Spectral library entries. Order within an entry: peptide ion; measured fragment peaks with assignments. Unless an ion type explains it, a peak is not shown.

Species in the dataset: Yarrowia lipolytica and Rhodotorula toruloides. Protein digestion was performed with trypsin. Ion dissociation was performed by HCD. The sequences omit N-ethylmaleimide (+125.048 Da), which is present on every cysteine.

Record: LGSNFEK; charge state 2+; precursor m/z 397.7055
681.320 | 100.0 "y6"
624.299 | 24.6 "y5"
663.309 | 14.3 "y6-H2O"
171.112 | 8.8 "b2"
423.223 | 8.3 "y3"
276.155 | 8.0 "y2"
258.144 | 7.1 "b3"
143.117 | 6.0 "a2"
147.112 | 5.7 "y1"
537.266 | 5.2 "y4"
129.101 | 4.2 "y1-H2O"
406.172 | 4.1 "int(GSNF)"
259.103 | 3.6 "int(GSN)"
388.700 | 3.4 "prec-H2O^2+"
130.085 | 3.4 "y1-NH3"
202.081 | 3.3 "int(SN)"
664.295 | 2.8 "y6-NH3"
120.080 | 2.4 "imm(F)"
349.150 | 2.4 "int(SNF)"
240.133 | 2.2 "b3-H2O"
277.118 | 2.0 "int(FE)"
520.240 | 1.8 "y4-NH3"
478.194 | 1.4 "int(SNFE)"
234.123 | 1.4 "int(NF-CO)"
391.161 | 1.3 "int(NFE)"
262.117 | 1.2 "int(NF)"
606.289 | 1.2 "y5-H2O"
241.092 | 1.2 "int(GSN-H2O)"
332.158 | 1.1 "y6-H2O^2+"
Confidence: very strong

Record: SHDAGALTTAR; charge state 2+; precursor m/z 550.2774
875.456 | 100.0 "y9"
225.098 | 71.8 "b2"
760.430 | 45.2 "y8"
689.394 | 27.8 "y7"
340.125 | 26.5 "b3"
506.762 | 22.8 "y10^2+"
197.103 | 10.8 "a2"
411.164 | 10.0 "b4"
561.335 | 8.6 "y5"
110.071 | 7.8 "imm(H)"
448.249 | 7.3 "y4"
541.273 | 6.0 "prec-H2O^2+"
539.218 | 4.0 "b6"
652.300 | 3.7 "b7"
322.115 | 3.5 "b3-H2O"
175.119 | 3.4 "y1"
Confidence: very strong